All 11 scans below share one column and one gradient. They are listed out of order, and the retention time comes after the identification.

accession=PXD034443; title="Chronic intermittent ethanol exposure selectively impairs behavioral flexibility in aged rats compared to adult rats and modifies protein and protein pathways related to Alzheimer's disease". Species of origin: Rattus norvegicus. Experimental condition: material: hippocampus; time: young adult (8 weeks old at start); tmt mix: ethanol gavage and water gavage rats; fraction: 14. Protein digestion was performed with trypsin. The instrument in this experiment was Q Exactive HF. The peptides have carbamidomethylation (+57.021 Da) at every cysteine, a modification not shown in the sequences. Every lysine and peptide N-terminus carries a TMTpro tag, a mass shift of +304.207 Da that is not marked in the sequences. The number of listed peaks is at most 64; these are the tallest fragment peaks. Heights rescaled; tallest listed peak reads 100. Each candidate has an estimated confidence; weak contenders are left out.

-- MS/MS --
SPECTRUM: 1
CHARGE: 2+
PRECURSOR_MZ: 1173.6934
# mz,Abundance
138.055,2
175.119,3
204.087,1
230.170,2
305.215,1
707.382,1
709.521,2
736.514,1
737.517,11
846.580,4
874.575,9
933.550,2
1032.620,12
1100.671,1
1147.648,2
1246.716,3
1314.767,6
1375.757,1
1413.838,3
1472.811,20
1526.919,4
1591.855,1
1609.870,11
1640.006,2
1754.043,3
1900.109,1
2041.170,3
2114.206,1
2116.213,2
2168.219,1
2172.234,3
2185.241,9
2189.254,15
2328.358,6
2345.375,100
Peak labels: 175.119 [y1] | 707.382 [y6] | 933.550 [y8] | 1032.620 [y9] | 1147.648 [y10] | 1246.716 [y11] | 1375.757 [y12] | 1472.811 [y13] | 1609.870 [y14] | 737.517 [b1] | 874.575 [b2] | 1100.671 [b4] | 1314.767 [b6] | 1413.838 [b7] | 1526.919 [b8] | 1640.006 [b9] | 1754.043 [b10] | 1591.855 [y14-18] | 2041.170 [b13-18] | 709.521 [a1] | 846.580 [a2] | 305.215 [intact tag]
Candidates:
1. KHPEVDVLINFASLR, probability 0.99
RT: 75.0 min

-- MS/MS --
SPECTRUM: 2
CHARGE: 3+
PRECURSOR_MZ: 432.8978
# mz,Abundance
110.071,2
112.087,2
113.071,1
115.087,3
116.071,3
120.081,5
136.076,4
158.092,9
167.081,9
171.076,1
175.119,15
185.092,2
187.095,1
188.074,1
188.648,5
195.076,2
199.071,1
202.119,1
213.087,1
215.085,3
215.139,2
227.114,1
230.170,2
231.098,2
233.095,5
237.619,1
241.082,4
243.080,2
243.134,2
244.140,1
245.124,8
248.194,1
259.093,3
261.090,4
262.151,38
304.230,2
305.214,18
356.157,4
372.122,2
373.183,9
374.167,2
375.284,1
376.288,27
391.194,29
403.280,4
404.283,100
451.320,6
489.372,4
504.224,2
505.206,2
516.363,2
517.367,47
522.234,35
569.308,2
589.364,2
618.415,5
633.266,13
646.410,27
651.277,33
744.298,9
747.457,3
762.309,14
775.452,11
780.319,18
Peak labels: 175.119 [y1] | 262.151 [y2] | 391.194 [y3] | 522.234 [y4] | 651.277 [y5] | 780.319 [y6] | 404.283 [b1] | 517.367 [b2] | 646.410 [b3] | 775.452 [b4] | 158.092 [y1-17] | 244.140 [y2-18] | 245.124 [y2-17] | 373.183 [y3-18] | 374.167 [y3-17] | 187.095 [y3-18(2+)] | 504.224 [y4-18] | 505.206 [y4-17] | 633.266 [y5-18] | 762.309 [y6-18] | 376.288 [a1] | 489.372 [a2] | 618.415 [a3] | 747.457 [a4] | 215.139 [internal-LE-28] | 231.098 [internal-EE-28] | 233.095 [internal-EM-28] | 241.082 [internal-EE-18] | 243.080 [internal-EM-18] | 243.134 [internal-LE] | 259.093 [internal-EE] | 261.090 [internal-EM] | 112.087 [Imm-R-17] | 305.214 [intact tag]
Candidates:
1. VLEEMESR, probability 0.99
RT: 54.4 min

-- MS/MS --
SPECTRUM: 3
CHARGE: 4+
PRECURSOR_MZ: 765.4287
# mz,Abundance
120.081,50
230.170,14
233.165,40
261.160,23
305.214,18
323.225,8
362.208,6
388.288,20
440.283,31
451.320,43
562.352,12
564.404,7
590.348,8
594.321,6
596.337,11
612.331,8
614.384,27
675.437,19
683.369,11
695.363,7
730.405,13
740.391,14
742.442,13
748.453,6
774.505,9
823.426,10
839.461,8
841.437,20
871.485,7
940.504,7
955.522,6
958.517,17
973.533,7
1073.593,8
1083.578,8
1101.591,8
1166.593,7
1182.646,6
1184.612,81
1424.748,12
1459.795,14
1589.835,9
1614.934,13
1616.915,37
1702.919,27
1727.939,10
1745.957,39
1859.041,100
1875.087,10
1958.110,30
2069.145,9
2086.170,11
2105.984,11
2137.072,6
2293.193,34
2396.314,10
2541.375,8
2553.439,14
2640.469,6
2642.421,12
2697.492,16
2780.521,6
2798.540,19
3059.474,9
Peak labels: 451.320 [y1] | 614.384 [y2] | 742.442 [y3] | 871.485 [y4] | 958.517 [y5] | 1184.612 [y7] | 1616.915 [y8] | 1745.957 [y9] | 1859.041 [y10] | 1958.110 [y11] | 2086.170 [y12] | 973.533 [b6] | 1101.591 [b7] | 1875.087 [b11] | 940.504 [y5-18] | 1166.593 [y7-18] | 1727.939 [y9-18] | 2069.145 [y12-17] | 955.522 [b6-18] | 1083.578 [b7-18] | 1182.646 [b8-18] | 1073.593 [a7] | 562.352 [internal-EK] | 675.437 [internal-LEK] | 774.505 [internal-VLEK] | 120.081 [Imm-F] | 305.214 [intact tag]
Candidates:
1. FLTGSYQVLEKPESEQYK, probability 0.99
RT: 59.0 min

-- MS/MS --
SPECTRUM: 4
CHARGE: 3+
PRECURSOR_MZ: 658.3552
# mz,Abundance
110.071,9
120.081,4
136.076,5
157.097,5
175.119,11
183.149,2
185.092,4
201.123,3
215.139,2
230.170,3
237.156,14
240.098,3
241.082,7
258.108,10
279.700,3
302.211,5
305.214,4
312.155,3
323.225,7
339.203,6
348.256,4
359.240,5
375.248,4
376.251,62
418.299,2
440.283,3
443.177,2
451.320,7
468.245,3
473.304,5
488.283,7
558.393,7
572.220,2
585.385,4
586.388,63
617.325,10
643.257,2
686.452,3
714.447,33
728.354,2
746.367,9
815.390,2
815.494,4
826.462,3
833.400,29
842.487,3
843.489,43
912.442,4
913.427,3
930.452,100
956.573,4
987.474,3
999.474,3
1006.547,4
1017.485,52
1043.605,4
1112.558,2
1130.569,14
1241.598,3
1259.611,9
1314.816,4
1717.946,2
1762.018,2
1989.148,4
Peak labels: 175.119 [y1] | 359.240 [y3] | 488.283 [y4] | 617.325 [y5] | 746.367 [y6] | 833.400 [y7] | 930.452 [y8] | 1017.485 [y9] | 1130.569 [y10] | 1259.611 [y11] | 376.251 [b1] | 473.304 [b2] | 586.388 [b3] | 714.447 [b4] | 843.489 [b5] | 956.573 [b6] | 1043.605 [b7] | 728.354 [y6-18] | 815.390 [y7-18] | 912.442 [y8-18] | 913.427 [y8-17] | 999.474 [y9-18] | 1112.558 [y10-18] | 1241.598 [y11-18] | 826.462 [b5-17] | 348.256 [a1] | 558.393 [a3] | 686.452 [a4] | 815.494 [a5] | 157.097 [internal-SP-28] | 185.092 [internal-SP] | 201.123 [internal-LS] | 240.098 [internal-QE-18] | 258.108 [internal-QE] | 339.203 [internal-PLQ] | 443.177 [internal-PSEE] | 468.245 [internal-PLQE] | 572.220 [internal-PSEEE] | 643.257 [internal-PSEEEA] | 305.214 [intact tag]
Candidates:
1. APLQELSPSEEEALR, probability 0.99
RT: 67.6 min

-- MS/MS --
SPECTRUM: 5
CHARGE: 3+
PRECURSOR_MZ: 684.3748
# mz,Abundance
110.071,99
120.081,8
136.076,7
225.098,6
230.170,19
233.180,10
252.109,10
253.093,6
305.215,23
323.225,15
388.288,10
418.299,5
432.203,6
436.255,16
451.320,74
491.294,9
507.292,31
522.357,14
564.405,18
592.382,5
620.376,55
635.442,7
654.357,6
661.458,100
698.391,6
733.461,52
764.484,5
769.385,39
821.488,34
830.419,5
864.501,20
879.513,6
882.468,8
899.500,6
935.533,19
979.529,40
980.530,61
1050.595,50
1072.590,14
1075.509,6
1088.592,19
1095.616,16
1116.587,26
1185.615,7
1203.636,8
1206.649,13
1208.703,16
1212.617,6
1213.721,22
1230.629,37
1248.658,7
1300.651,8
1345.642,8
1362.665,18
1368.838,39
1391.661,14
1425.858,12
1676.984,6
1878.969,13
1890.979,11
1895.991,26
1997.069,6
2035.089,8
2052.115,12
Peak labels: 451.320 [y1] | 564.405 [y2] | 661.458 [y3] | 821.488 [y4] | 935.533 [y5] | 1072.590 [y6] | 436.255 [b1] | 507.292 [b2] | 620.376 [b3] | 733.461 [b4] | 864.501 [b5] | 979.529 [b6] | 1116.587 [b7] | 1230.629 [b8] | 1300.651 [y8-18] | 1212.617 [b8-18] | 592.382 [a3] | 1088.592 [a7] | 225.098 [internal-DH-28] | 252.109 [internal-HN] | 253.093 [internal-DH] | 110.071 [Imm-H] | 305.215 [intact tag]
Candidates:
1. MAILMDHNCPIK, probability 0.99
RT: 65.2 min

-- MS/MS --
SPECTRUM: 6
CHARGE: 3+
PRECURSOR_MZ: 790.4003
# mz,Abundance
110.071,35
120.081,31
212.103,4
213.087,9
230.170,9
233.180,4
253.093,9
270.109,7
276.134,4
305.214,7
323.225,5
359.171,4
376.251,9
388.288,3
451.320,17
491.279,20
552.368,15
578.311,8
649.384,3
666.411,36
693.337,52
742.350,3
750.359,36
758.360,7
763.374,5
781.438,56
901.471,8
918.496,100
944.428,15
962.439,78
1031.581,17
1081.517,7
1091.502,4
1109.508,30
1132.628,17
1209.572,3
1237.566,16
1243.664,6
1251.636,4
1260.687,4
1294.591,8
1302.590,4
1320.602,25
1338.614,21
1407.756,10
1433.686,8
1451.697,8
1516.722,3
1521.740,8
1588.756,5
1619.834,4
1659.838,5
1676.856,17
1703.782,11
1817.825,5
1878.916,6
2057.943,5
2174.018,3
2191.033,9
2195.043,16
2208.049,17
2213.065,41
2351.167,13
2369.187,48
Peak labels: 451.320 [y1] | 552.368 [y2] | 666.411 [y3] | 781.438 [y4] | 918.496 [y5] | 1031.581 [y6] | 1132.628 [y7] | 1260.687 [y8] | 1407.756 [y9] | 1619.834 [y11] | 1676.856 [y12] | 1878.916 [y14] | 376.251 [b1] | 491.279 [b2] | 578.311 [b3] | 693.337 [b4] | 750.359 [b5] | 962.439 [b7] | 1109.508 [b8] | 1237.566 [b9] | 1338.614 [b10] | 1451.697 [b11] | 1588.756 [b12] | 1703.782 [b13] | 1817.825 [b14] | 649.384 [y3-17] | 901.471 [y5-17] | 1243.664 [y8-17] | 1659.838 [y12-17] | 944.428 [b7-18] | 1091.502 [b8-18] | 1320.602 [b10-18] | 1433.686 [b11-18] | 1081.517 [a8] | 1209.572 [a9] | 2369.187 [p] | 213.087 [internal-PD] | 253.093 [internal-HD] | 270.109 [internal-DGP] | 276.134 [internal-FQ] | 110.071 [Imm-H] | 120.081 [Imm-F] | 305.214 [intact tag]
Candidates:
1. ADSDGPDFQTIHDNTK, probability 0.99
RT: 44.9 min

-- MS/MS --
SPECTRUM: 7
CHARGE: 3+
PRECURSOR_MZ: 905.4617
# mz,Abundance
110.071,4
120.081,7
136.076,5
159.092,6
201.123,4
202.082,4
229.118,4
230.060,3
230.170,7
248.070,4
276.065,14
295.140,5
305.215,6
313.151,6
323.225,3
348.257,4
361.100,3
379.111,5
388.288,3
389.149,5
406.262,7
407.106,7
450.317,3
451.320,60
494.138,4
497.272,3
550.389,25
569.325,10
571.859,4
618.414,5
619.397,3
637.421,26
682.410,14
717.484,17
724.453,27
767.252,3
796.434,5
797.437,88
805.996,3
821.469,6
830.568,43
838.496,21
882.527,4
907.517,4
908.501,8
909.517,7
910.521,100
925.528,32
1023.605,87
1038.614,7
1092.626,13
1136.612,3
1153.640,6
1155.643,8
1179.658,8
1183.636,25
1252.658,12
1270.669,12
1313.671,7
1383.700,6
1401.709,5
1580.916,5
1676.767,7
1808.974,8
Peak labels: 451.320 [y1] | 550.389 [y2] | 637.421 [y3] | 724.453 [y4] | 838.496 [y5] | 925.528 [y6] | 1038.614 [y7] | 1153.640 [y8] | 1313.671 [y9] | 406.262 [b1] | 569.325 [b2] | 682.410 [b3] | 797.437 [b4] | 910.521 [b5] | 1023.605 [b6] | 1183.636 [b7] | 1270.669 [b8] | 1401.709 [b9] | 1676.767 [b11] | 821.469 [y5-17] | 907.517 [y6-18] | 908.501 [y6-17] | 1136.612 [y8-17] | 1252.658 [b8-18] | 1383.700 [b9-18] | 882.527 [a5] | 1155.643 [a7] | 201.123 [internal-LS] | 202.082 [internal-SN] | 229.118 [internal-LD] | 230.060 [internal-CS-18] | 248.070 [internal-CS] | 276.065 [internal-CD] | 361.100 [internal-CSM-18] | 379.111 [internal-CSM] | 389.149 [internal-CDL] | 407.106 [internal-MCD] | 494.138 [internal-SMCD] | 136.076 [Imm-Y] | 305.215 [intact tag]
Candidates:
1. TYLDLLCSMCDLSNSSVK, probability 0.99
RT: 98.6 min

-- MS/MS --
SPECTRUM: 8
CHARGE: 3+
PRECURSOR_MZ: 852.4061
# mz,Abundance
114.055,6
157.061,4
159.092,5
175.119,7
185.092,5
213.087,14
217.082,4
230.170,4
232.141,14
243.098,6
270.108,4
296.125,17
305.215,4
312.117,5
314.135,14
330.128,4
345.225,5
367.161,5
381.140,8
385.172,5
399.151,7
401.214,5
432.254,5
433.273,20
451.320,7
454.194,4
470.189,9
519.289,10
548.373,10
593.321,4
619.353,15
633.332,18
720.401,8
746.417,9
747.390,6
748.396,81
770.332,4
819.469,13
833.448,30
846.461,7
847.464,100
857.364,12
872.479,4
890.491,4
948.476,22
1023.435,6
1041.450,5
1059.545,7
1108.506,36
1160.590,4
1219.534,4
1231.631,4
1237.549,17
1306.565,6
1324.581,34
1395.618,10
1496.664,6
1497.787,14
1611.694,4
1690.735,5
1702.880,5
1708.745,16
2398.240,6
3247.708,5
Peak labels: 175.119 [y1] | 232.141 [y2] | 345.225 [y3] | 432.254 [y4] | 519.289 [y5] | 633.332 [y6] | 746.417 [y7] | 833.448 [y8] | 948.476 [y9] | 1108.506 [y10] | 1237.549 [y11] | 1324.581 [y12] | 1395.618 [y13] | 1496.664 [y14] | 1611.694 [y15] | 1708.745 [y16] | 433.273 [b1] | 619.353 [b2] | 748.396 [b3] | 847.464 [b4] | 1059.545 [b6] | 1160.590 [b7] | 1231.631 [b8] | 1219.534 [y11-18] | 1306.565 [y12-18] | 1690.735 [y16-18] | 720.401 [a3] | 819.469 [a4] | 185.092 [internal-PD-28] | 213.087 [internal-PD] | 217.082 [internal-DT] | 296.125 [internal-PDT-18] | 314.135 [internal-PDT] | 385.172 [internal-PDTA] | 159.092 [Imm-W] | 305.215 [intact tag]
Candidates:
1. QWEVPDTASECDSLNSSIGR, probability 0.99
RT: 69.6 min

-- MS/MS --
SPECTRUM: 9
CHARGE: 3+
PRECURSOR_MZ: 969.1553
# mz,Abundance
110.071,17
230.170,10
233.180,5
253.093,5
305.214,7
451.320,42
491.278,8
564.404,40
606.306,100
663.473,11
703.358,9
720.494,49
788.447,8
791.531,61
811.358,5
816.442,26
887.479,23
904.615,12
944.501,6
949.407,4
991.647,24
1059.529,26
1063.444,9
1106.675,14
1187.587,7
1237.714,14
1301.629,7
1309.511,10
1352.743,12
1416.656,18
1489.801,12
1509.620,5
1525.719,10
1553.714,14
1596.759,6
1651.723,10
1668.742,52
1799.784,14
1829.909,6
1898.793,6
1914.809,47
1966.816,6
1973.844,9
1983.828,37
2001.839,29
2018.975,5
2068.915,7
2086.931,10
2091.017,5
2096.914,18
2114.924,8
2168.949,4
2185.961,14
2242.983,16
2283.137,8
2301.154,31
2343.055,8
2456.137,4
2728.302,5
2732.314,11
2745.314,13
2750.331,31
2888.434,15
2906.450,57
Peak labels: 451.320 [y1] | 564.404 [y2] | 663.473 [y3] | 720.494 [y4] | 791.531 [y5] | 904.615 [y6] | 991.647 [y7] | 1106.675 [y8] | 1237.714 [y9] | 1352.743 [y10] | 1489.801 [y11] | 2018.975 [y16] | 491.278 [b2] | 606.306 [b3] | 703.358 [b4] | 816.442 [b5] | 887.479 [b6] | 944.501 [b7] | 1059.529 [b8] | 1187.587 [b9] | 1301.629 [b10] | 1416.656 [b11] | 1553.714 [b12] | 1668.742 [b13] | 1799.784 [b14] | 1914.809 [b15] | 2001.839 [b16] | 2114.924 [b17] | 2185.961 [b18] | 2242.983 [b19] | 1829.909 [y14-17] | 2283.137 [y19-17] | 1651.723 [b13-17] | 1983.828 [b16-18] | 2096.914 [b17-18] | 2168.949 [b18-17] | 788.447 [a5] | 1525.719 [a12] | 1973.844 [a16] | 2086.931 [a17] | 253.093 [internal-DH] | 110.071 [Imm-H] | 305.214 [intact tag]
Candidates:
1. GEDPLAGDQNDHDMDSIAGVLK, probability 0.99
RT: 76.8 min

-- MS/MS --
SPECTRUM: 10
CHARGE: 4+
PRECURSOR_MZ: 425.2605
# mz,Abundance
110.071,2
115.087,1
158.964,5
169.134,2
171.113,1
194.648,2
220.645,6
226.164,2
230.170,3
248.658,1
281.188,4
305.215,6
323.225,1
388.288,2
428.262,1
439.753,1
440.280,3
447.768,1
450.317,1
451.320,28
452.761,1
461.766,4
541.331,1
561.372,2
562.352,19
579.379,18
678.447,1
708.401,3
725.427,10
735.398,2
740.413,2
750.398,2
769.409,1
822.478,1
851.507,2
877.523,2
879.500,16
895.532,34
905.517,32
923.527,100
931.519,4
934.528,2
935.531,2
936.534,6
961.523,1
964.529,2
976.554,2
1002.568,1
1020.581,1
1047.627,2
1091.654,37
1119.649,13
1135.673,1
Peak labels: 451.320 [y1] | 226.164 [y1(2+)] | 579.379 [y2] | 678.447 [y3] | 725.427 [b3] | 822.478 [b4] | 923.527 [b5] | 1020.581 [b6] | 1119.649 [b7] | 561.372 [y2-18] | 562.352 [y2-17] | 708.401 [b3-17] | 905.517 [b5-18] | 1002.568 [b6-18] | 440.280 [a1] | 541.331 [a2] | 895.532 [a5] | 1091.654 [a7] | 305.215 [intact tag]
Candidates:
1. YTRPTPVQK, probability 0.99
RT: 27.9 min

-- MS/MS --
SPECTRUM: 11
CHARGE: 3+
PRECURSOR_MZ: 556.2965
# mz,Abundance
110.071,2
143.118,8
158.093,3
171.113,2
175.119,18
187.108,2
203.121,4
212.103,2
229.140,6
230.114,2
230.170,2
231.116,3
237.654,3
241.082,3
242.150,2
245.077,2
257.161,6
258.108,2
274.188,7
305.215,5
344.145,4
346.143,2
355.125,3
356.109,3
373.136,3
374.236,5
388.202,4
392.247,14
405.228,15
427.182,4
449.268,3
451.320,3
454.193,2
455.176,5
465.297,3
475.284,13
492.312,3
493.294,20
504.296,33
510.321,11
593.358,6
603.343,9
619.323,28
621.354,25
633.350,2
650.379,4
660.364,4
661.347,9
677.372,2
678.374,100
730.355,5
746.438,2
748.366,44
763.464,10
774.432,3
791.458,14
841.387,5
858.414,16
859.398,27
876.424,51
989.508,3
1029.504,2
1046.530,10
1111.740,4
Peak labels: 175.119 [y1] | 274.188 [y2] | 405.228 [y3] | 504.296 [y4] | 619.323 [y5] | 748.366 [y6] | 876.424 [y7] | 989.508 [y8] | 1046.530 [y9] | 392.247 [b1] | 493.294 [b2] | 621.354 [b3] | 678.374 [b4] | 791.458 [b5] | 158.093 [y1-17] | 257.161 [y2-17] | 388.202 [y3-17] | 730.355 [y6-18] | 858.414 [y7-18] | 859.398 [y7-17] | 1029.504 [y9-17] | 475.284 [b2-18] | 603.343 [b3-18] | 660.364 [b4-18] | 661.347 [b4-17] | 774.432 [b5-17] | 465.297 [a2] | 593.358 [a3] | 650.379 [a4] | 763.464 [a5] | 143.118 [internal-GL-28] | 171.113 [internal-GL] | 203.121 [internal-VM-28] | 212.103 [internal-TQ-18] | 230.114 [internal-TQ] | 231.116 [internal-VM] | 242.150 [internal-LQ] | 245.077 [internal-ED] | 258.108 [internal-QE] | 344.145 [internal-EDV] | 346.143 [internal-DVM] | 355.125 [internal-QED-18] | 373.136 [internal-QED] | 305.215 [intact tag]
Candidates:
1. STQGLQEDVMVR, probability 0.99
RT: 51.2 min